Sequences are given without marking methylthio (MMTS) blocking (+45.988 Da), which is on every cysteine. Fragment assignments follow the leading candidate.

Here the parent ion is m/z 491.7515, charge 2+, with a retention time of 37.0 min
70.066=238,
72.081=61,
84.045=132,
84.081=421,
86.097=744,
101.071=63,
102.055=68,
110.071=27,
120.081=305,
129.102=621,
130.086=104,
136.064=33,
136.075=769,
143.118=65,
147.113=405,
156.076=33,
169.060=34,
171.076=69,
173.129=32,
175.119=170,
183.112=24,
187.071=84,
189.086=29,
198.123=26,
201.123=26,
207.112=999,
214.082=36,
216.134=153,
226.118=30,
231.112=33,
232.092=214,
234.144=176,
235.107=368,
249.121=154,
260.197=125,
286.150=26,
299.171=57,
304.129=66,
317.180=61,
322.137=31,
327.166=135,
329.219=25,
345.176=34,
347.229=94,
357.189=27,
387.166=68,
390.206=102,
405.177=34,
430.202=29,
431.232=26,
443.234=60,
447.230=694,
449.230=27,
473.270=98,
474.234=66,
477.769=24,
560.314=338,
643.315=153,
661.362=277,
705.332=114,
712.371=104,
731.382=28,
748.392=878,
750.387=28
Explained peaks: 175.119 is y1 +R, 390.206 is y3 +SQ, 447.230 is y4 +G, 560.314 is y5 +I, 661.362 is y6 +T, 748.392 is y7 +S, 235.107 is b2 +AY, 322.137 is b3 +S, 286.150 is y2-NH3, 430.202 is y4-NH3, 304.129 is b3-H2O, 405.177 is b4-H2O, 207.112 is a2, 171.076 is internal ST-H2O, 189.086 is internal ST, 84.045 is immonium Q-NH3, 86.097 is immonium L/I, 101.071 is immonium Q, 136.075 is immonium Y
Proposed sequence: AYSTIGSQR
Probability: 0.99
Error: +0.5 ppm; Share of listed intensity explained: 55%; Bond coverage: 6 of 8; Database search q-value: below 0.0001; Species: Saccharomyces cerevisiae

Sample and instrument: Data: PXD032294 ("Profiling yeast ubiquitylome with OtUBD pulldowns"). Organism of origin: Saccharomyces cerevisiae. The study tests an affinity resin built from a high-affinity ubiquitin-binding domain (OtUBD) for enriching ubiquitylated proteins from budding yeast lysates. One experiment compares OtUBD resin with a control resin under native and denaturing lysis. A second compares OtUBD-enriched ubiquitylomes of wild-type yeast with E3 ligase deletion strains (bre1Δ, pib1Δ) by label-free quantitation. Digestion enzyme: trypsin. Acquisition instrument: Q Exactive.